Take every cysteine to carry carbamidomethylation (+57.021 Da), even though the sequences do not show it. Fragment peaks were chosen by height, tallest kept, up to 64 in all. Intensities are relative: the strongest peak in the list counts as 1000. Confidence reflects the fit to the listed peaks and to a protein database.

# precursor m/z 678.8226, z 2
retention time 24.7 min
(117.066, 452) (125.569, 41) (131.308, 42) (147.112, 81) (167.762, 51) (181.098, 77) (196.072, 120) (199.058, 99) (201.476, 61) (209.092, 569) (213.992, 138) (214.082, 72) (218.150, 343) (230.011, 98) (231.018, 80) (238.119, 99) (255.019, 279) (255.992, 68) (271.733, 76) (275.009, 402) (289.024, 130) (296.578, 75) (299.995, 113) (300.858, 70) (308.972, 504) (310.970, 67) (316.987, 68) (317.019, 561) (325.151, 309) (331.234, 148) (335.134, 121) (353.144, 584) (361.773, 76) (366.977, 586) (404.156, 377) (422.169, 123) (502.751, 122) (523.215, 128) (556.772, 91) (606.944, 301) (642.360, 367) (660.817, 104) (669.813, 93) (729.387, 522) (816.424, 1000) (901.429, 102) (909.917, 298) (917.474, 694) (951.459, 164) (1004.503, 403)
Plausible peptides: {"[-17.0265]-QPGSSTSSSSHLAK": "99%"}
PTMs: cyclisation to pyroglutamate on the N-terminus
Calculated mass: 1355.6317 Da
Error: -0.8 ppm
Bond coverage: 9 of 13
Protein's organism: Homo sapiens
Precursor neutral mass: 1355.631 Da
Stretches of unproven order: Q1-P2, G3-S4, S9-H11
Matched peaks:
(117.066, 452)(?) (125.569, 41)(?) (131.308, 42)(?) (147.112, 81)(y1) (167.762, 51)(?) (181.098, 77)(a2) (196.072, 120)(?) (199.058, 99)(?) (201.476, 61)(?) (209.092, 569)(b2) (213.992, 138)(?) (214.082, 72)(?) (218.150, 343)(y2) (230.011, 98)(?) (231.018, 80)(?) (238.119, 99)(a3) (255.019, 279)(?) (255.992, 68)(?) (271.733, 76)(?) (275.009, 402)(?) (289.024, 130)(?) (296.578, 75)(?) (299.995, 113)(?) (300.858, 70)(?) (308.972, 504)(?) (310.970, 67)(?) (316.987, 68)(?) (317.019, 561)(?) (325.151, 309)(a4) (331.234, 148)(y3) (335.134, 121)(b4-H2O) (353.144, 584)(b4) (361.773, 76)(?) (366.977, 586)(?) (404.156, 377)(?) (422.169, 123)(b5-H2O) (502.751, 122)(y10(2+)) (523.215, 128)(b6-H2O) (556.772, 91)(?) (606.944, 301)(?) (642.360, 367)(y6) (660.817, 104)(?) (669.813, 93)(prec-H2O(2+)) (729.387, 522)(y7) (816.424, 1000)(y8) (901.429, 102)(?) (909.917, 298)(?) (917.474, 694)(y9) (951.459, 164)(?) (1004.503, 403)(y10)

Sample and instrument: The sample was taken from Homo sapiens. The digest was prepared with trypsin. Acquired with HCD fragmentation.